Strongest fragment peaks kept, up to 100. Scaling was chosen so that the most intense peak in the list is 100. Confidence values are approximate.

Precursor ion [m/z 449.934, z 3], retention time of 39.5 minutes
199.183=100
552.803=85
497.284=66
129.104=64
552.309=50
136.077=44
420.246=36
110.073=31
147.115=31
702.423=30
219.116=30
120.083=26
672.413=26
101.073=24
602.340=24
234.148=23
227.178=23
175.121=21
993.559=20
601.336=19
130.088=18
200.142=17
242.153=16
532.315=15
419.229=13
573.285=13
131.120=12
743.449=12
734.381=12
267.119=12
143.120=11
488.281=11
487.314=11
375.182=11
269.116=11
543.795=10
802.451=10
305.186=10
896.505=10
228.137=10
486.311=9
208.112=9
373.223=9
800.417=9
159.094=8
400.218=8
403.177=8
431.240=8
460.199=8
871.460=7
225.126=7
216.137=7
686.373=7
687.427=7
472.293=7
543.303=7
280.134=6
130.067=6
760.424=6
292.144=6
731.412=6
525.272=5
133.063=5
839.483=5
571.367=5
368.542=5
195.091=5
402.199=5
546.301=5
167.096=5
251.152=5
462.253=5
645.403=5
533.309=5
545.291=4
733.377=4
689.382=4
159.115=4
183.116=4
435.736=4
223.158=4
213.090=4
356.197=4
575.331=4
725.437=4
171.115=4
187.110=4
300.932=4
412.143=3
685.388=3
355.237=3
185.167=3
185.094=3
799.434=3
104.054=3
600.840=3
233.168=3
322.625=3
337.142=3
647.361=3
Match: LLQPGHGILNASK [0.99]
Modified residues: none
Molecular formula: C60H102N18O17
Matched intensity: 58%
Cleavages seen: 11 of 12
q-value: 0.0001
Neutral mass: 1346.780 Da
Order not shown by the fragments: none
Assignments:
  101.073 Q immonium
  110.073 H immonium
  129.104 y(1)-H2O
  130.088 y(1)-NH3
  143.120 int GI-CO
  147.115 y(1)
  167.096 int GH-CO
  171.115 int GI
  195.091 int GH
  199.183 a(2)
  200.142 int LN-CO
  216.137 y(2)-H2O
  227.178 b(2)
  228.137 int LN
  234.148 y(2)
  242.153 int LQ
  292.144 int PGH
  305.186 y(3)
  355.237 b(3)
  402.199 y(4)-NH3
  419.229 y(4)
  420.246 y(8)^2
  462.253 int PGHGI
  488.281 y(10)-H2O^2
  497.284 y(10)^2
  532.315 y(5)
  552.309 y(11)-H2O^2
  552.803 y(11)-NH3^2
  645.403 y(6)
  685.388 b(7)-H2O
  686.373 b(7)-NH3
  702.423 y(7)
  839.483 y(8)
  896.505 y(9)
  993.559 y(10)

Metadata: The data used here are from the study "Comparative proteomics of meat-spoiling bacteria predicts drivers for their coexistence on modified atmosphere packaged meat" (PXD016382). Sample conditions: material: bacterial cells; medium: meat simulation medium; time: exponential growth phase. Protein cleavage by trypsin. The measurements used Q Exactive HF-X as the mass spectrometer and HCD for fragmentation.